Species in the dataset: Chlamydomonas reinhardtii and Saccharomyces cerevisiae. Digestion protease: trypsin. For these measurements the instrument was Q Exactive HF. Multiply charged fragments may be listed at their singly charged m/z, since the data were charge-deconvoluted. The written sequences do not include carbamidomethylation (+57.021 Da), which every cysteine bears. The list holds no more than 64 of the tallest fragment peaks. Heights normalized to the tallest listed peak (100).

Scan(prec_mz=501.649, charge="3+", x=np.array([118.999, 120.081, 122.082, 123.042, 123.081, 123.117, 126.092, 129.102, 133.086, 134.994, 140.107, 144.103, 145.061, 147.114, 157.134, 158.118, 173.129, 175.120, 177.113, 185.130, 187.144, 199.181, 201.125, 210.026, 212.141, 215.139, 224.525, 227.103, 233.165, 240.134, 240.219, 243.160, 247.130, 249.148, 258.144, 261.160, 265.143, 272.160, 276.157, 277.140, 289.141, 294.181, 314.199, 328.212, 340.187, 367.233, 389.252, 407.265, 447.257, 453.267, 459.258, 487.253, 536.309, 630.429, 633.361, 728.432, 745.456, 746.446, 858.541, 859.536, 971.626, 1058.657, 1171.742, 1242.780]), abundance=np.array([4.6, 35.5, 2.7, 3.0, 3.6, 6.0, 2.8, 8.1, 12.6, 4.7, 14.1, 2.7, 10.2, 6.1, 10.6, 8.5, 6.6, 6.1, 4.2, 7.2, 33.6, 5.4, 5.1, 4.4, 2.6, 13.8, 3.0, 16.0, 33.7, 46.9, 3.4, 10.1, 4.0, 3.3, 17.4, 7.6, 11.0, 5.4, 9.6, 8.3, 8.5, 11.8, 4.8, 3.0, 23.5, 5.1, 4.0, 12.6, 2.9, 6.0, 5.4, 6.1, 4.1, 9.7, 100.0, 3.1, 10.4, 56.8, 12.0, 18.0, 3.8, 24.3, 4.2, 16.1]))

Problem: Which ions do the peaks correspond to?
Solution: y(1)+ +R (175.12), y(3)+ +IT (389.25), y(5)+ +KL (630.43), y(6)+ +D (745.46), y(7)+ +L (858.54), y(8)+ +I (971.63), y(9)+ +S (1058.66), y(10)+ +L (1171.74), y(11)+ +A (1242.78), b(2)+ +FI (261.16), y(4)-NH3++ (243.16), y(6)-NH3+ (728.43), a(2)+ (233.17), int ALS (272.16), immonium F (120.08)

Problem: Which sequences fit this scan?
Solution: FIALSILDKLITR
Confidence in the match: 0.99
Alternatives: none found

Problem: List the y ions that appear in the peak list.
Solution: y1, y3, y5, y6, y7, y8, y9, y10 and y11.

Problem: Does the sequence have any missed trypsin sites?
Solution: 1 left uncut: after K9.